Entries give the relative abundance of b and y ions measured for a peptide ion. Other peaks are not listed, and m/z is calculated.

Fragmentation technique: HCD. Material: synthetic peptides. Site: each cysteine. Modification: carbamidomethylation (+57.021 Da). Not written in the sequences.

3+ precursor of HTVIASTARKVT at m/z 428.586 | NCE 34
110.071	100.0% "imm(H)"
120.066	26.9% "y1"
219.134	1.8% "y2"
239.114	41.5% "b2"
261.655	1.0% "b5 2+"
287.687	1.2% "y5 2+"
338.182	29.0% "b3"
347.229	3.8% "y3"
381.727	5.1% "y7 2+"
417.246	3.8% "y8 2+"
451.266	25.5% "b4"
469.264	1.8% "b9 2+"
473.788	4.3% "y9 2+"
503.330	3.2% "y4"
522.303	9.8% "b5"
523.322	3.9% "y10 2+"
533.312	6.1% "b10 2+"
573.846	4.5% "y11 2+"
574.367	19.7% "y5"
582.846	5.1% "b11 2+"
609.336	1.8% "b6"
675.415	16.4% "y6"
762.447	28.1% "y7"
833.484	29.9% "y8"
946.568	10.3% "y9"

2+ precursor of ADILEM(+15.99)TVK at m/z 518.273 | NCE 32
147.113	16.9% "y1"
187.071	22.7% "b2"
246.181	9.6% "y2"
300.155	29.7% "b3"
347.229	13.1% "y3"
368.699	7.0% "y6 2+"
413.239	2.0% "b4"
425.241	6.7% "y7 2+"
494.264	19.7% "y4"
542.282	2.2% "b5"
623.307	75.0% "y5"
736.391	100.0% "y6"
849.475	17.2% "y7"
964.502	5.8% "y8"

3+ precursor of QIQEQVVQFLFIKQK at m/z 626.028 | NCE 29
147.113	24.0% "y1"
242.150	37.4% "b2"
258.679	2.5% "y4 2+"
275.171	29.1% "y2"
332.213	16.4% "y5 2+"
370.208	7.8% "b3"
388.755	16.4% "y6 2+"
403.266	52.4% "y3"
462.289	18.6% "y7 2+"
499.251	6.5% "b4"
516.350	40.8% "y4"
526.319	31.9% "y8 2+"
575.853	68.6% "y9 2+"
625.387	59.6% "y10 2+"
627.310	19.7% "b5"
663.419	96.7% "y5"
689.416	54.5% "y11 2+"
726.378	32.7% "b6"
753.938	100.0% "y12 2+"
776.503	59.5% "y6"
801.456	18.6% "b13 2+"
817.967	83.7% "y13 2+"
825.446	10.5% "b7"
865.485	2.7% "b14 2+"
874.509	7.8% "y14 2+"
923.571	81.8% "y7"
953.505	23.3% "b8"
1051.630	61.0% "y8"
1100.573	2.4% "b9"
1150.698	32.9% "y9"
1249.767	8.3% "y10"
1506.868	2.0% "y12"

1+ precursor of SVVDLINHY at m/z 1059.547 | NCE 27
187.108	8.3% "b2"
319.140	56.2% "y2"
401.203	29.2% "b4"
433.183	100.0% "y3"
514.287	47.3% "b5"
546.267	28.2% "y4"
627.371	19.0% "b6"
659.351	35.8% "y5"
741.414	14.3% "b7"
774.378	17.0% "y6"
873.446	16.1% "y7"
878.473	62.7% "b8"

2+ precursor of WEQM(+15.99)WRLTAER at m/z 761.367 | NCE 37
175.119	100.0% "y1"
316.129	25.2% "b2"
373.219	4.6% "y6 2+"
375.199	11.0% "y3"
444.188	8.0% "b3"
466.259	17.8% "y7 2+"
476.246	17.9% "y4"
589.330	27.3% "y5"
603.806	7.0% "y9 2+"

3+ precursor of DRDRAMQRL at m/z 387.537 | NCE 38
132.102	13.1% "y1"
272.135	100.0% "b2"
288.203	19.2% "y2"
307.654	17.5% "b5 2+"
373.174	32.9% "b6 2+"
387.162	58.2% "b3"
387.724	28.5% "y6 2+"
416.262	81.0% "y3"
437.203	68.1% "b7 2+"
445.237	37.0% "y7 2+"
543.263	2.3% "b4"
547.302	59.9% "y4"
614.300	4.9% "b5"
618.339	40.5% "y5"
745.341	3.6% "b6"
873.400	4.3% "b7"

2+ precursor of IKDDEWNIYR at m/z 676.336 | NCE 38
175.119	20.9% "y1"
242.186	5.4% "b2"
338.182	14.2% "y2"
357.213	4.8% "b3"
451.266	7.8% "y3"
472.240	1.5% "b4"
565.309	16.3% "y4"
619.794	18.2% "y9 2+"
751.389	36.8% "y5"
880.431	42.8% "y6"
901.405	1.8% "b7"
995.458	39.2% "y7"
1110.485	100.0% "y8"
1238.580	9.2% "y9"

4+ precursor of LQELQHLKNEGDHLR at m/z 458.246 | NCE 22
175.119	0.6% "y1"
213.135	1.7% "y3 2+"
242.150	16.8% "b2"
288.203	0.5% "y2"
299.159	1.9% "y5 2+"
361.196	0.2% "y9 3+"
371.193	2.5% "b3"
375.201	0.3% "b6 2+"
406.883	1.4% "y10 3+"
420.702	1.6% "y7 2+"
425.262	1.8% "y3"
449.569	2.3% "y11 3+"
469.241	0.2% "b12 3+"
484.749	2.2% "y8 2+"
487.264	9.6% "y12 3+"
514.927	0.5% "b13 3+"
530.278	100.0% "y13 3+"
540.289	0.7% "y4"
541.291	2.7% "y9 2+"
572.964	29.1% "y14 3+"
597.310	1.6% "y5"
609.821	3.9% "y10 2+"
617.333	1.1% "b10 2+"
673.850	1.7% "y11 2+"
703.357	0.6% "b12 2+"
726.353	0.3% "y6"
730.392	1.4% "y12 2+"
840.396	0.7% "y7"

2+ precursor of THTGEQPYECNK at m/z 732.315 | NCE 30
147.113	9.0% "y1"
239.114	100.0% "b2"
261.156	25.7% "y2"
340.162	23.8% "b3"
421.186	14.5% "y3"
526.226	9.4% "b5"
550.229	9.0% "y4"
654.284	21.5% "b6"
681.791	22.3% "y11 2+"
713.292	2.7% "y5"
810.345	49.4% "y6"
914.400	3.4% "b8"
938.404	7.8% "y7"
1043.443	10.2% "b9"
1067.446	2.9% "y8"
1124.468	31.2% "y9"
1203.474	2.4% "b10"
1225.515	60.0% "y10"

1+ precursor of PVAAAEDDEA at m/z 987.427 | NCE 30
197.128	40.8% "b2"
219.098	2.0% "y2"
268.166	100.0% "b3"
334.124	2.3% "y3"
339.203	91.0% "b4"
410.240	43.1% "b5"
449.151	2.6% "y4"
539.282	26.0% "b6"
578.194	4.5% "y5"
649.231	5.7% "y6"
654.309	23.1% "b7"
720.268	5.9% "y7"
769.336	25.3% "b8"
791.305	5.2% "y8"
898.379	11.0% "b9"

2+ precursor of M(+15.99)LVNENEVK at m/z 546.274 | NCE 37
147.113	59.6% "y1"
246.181	63.1% "y2"
261.127	77.2% "b2"
360.195	61.7% "b3"
375.224	15.3% "y3"
474.238	3.5% "b4"
489.267	43.8% "y4"
603.281	4.4% "b5"
618.309	28.0% "y5"
717.324	1.1% "b6"
732.352	100.0% "y6"
831.421	88.4% "y7"
846.366	1.6% "b7"
944.505	13.0% "y8"

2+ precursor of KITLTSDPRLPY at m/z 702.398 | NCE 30
182.081	0.4% "y1"
242.186	5.1% "b2"
279.134	4.4% "y2"
343.234	3.4% "b3"
392.218	0.9% "y3"
456.318	4.1% "b4"
506.793	0.5% "b9 2+"
531.285	0.4% "y9 2+"
548.319	0.4% "y4"
557.366	2.2% "b5"
563.335	0.9% "b10 2+"
611.861	0.6% "b11 2+"
638.351	0.2% "y11 2+"
644.398	0.5% "b6"
645.372	100.0% "y5"
759.425	26.4% "b7"
847.431	4.7% "y7"
856.477	0.3% "b8"
948.479	11.0% "y8"
1012.579	0.4% "b9"
1061.563	5.5% "y9"
1125.663	0.8% "b10"
1162.610	19.6% "y10"
1275.694	3.9% "y11"